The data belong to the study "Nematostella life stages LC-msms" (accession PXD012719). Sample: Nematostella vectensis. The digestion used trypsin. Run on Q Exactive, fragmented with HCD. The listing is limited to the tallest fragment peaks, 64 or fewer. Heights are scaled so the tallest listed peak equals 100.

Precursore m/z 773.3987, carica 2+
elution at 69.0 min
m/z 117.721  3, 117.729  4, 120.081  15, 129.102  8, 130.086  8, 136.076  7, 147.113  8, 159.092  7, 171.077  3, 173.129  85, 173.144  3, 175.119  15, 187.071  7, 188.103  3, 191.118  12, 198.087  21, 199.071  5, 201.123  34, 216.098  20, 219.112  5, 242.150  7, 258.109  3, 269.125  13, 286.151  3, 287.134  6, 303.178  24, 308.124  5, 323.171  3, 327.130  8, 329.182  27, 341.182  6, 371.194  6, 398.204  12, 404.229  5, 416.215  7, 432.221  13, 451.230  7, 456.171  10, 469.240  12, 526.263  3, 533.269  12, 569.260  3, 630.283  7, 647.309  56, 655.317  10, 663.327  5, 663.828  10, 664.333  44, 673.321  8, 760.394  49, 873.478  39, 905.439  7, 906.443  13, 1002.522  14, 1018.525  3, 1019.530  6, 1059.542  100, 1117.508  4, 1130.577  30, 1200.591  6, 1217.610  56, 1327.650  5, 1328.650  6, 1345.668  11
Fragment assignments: 175.119 y1; 303.178 y2; 432.221 y3; 533.269 y4; 647.309 y5; 760.394 y6; 873.478 y7; 1002.522 y8; 1059.542 y9; 1130.577 y10; 1217.610 y11; 1345.668 y12; 201.123 b2; 329.182 b3; 416.215 b4; 673.321 b7; 286.151 y2-NH3; 630.283 y5-NH3; 1200.591 y11-NH3; 1327.650 y12-H2O; 1328.650 y12-NH3; 664.333 y12-H2O++; 398.204 b4-H2O; 469.240 b5-H2O; 526.263 b6-H2O; 173.129 a2; 187.071 int(GE); 188.103 int(QS-CO); 198.087 int(QS-H2O); 216.098 int(QS); 242.150 int(IQ); 258.109 int(EQ); 269.125 int(QSA-H2O); 287.134 int(QSA); 371.194 int(AGEL)
ID: SIQSAGELINTEQR
P(correct): 99%
Modifications: none
Formula: C63H108N20O25
Calculated monoisotopic mass: 1544.7794 Da
Precursor mass error: +2.2 ppm
Matched intensity: 80%
Order not shown by the fragments: S1-I2